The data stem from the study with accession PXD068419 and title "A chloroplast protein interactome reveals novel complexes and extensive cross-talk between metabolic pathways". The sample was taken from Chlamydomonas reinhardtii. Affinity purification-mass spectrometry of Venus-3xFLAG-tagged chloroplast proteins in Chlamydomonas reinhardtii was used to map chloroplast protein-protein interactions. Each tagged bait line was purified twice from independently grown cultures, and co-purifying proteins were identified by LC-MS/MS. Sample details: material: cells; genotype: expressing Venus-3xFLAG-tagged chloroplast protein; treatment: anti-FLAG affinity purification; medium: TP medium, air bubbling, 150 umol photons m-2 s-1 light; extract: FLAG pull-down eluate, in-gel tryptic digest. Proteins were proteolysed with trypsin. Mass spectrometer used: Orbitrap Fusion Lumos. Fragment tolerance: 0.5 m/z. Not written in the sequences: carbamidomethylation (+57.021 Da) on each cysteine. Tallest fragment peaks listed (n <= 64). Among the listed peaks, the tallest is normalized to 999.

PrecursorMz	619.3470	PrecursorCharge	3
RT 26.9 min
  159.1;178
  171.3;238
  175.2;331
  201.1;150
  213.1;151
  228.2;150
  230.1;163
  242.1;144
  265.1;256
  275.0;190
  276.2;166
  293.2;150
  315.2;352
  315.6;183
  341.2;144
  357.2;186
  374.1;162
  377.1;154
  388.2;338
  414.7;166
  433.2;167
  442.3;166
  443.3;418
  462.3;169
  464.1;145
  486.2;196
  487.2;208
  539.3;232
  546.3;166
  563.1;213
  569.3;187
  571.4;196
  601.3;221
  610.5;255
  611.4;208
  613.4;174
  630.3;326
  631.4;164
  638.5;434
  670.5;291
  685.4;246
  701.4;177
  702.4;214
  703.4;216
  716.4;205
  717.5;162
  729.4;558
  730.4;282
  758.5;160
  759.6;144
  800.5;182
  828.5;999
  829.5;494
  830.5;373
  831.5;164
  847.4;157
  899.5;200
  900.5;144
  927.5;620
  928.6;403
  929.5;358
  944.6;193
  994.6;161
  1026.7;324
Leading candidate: MQDRVVVVVCNLKPAK (highly likely)
Chemical formula: C80H142N24O22S2; Monoisotopic mass: 1855.0172 Da; Precursor mass error: +1.1 ppm; Share of listed intensity explained: 42%; Neutral mass: 1855.019 Da; Stretches of unproven order: M1-V5, N11-L12, P14-K16
Labelled peaks:
b7: 828.5
b8: 927.5
b6: 729.4
b7 M+1: 829.5
y4: 443.3
b8 M+1: 928.6
y7: 830.5
y3: 315.2
b5: 630.3
b9: 1026.7
y6: 670.5
b6 M+1: 730.4
b3-18: 357.2
a7: 800.5
a6: 701.4
b7(2+): 414.7
b5 M+1: 631.4
y7 M+1: 831.5
b2-18: 242.1